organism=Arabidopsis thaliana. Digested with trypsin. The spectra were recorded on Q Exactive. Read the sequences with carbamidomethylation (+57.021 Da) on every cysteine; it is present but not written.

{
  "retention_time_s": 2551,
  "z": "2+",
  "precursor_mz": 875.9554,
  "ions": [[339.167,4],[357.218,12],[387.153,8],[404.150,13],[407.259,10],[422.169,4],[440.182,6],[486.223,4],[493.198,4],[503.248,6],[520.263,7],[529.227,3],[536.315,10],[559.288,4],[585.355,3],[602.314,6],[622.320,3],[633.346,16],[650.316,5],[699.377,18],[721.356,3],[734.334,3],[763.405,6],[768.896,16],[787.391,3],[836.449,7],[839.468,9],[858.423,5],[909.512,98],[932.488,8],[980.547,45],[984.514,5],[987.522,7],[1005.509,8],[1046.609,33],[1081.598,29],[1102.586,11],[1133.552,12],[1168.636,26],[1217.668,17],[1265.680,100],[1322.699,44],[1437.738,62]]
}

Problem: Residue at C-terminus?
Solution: K, lysine.

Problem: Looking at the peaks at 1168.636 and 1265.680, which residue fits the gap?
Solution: Between the peaks lies a gap of 97.044, matching proline (P), for which the residue mass is 97.053.

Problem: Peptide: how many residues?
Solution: The peptide has 16 residues.

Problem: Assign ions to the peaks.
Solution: 407.259 -> y3 +FLK; 536.315 -> y4 +E; 699.377 -> y5 +Y; 909.512 -> y7 +PI; 980.547 -> y8 +A; 1081.598 -> y9 +T; 1168.636 -> y10 +S; 1265.680 -> y11 +P; 633.346 -> y11^2+; 1322.699 -> y12 +G; 1437.738 -> y13 +N(deam); 768.896 -> y14^2+ +V; 486.223 -> b5; 387.153 -> int DVN(deam)G; 440.182 -> int YEF; 763.405 -> int PIYEFL

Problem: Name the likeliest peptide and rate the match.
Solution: VDVN(deam)GPSTAPIYEFLK
Certainty: good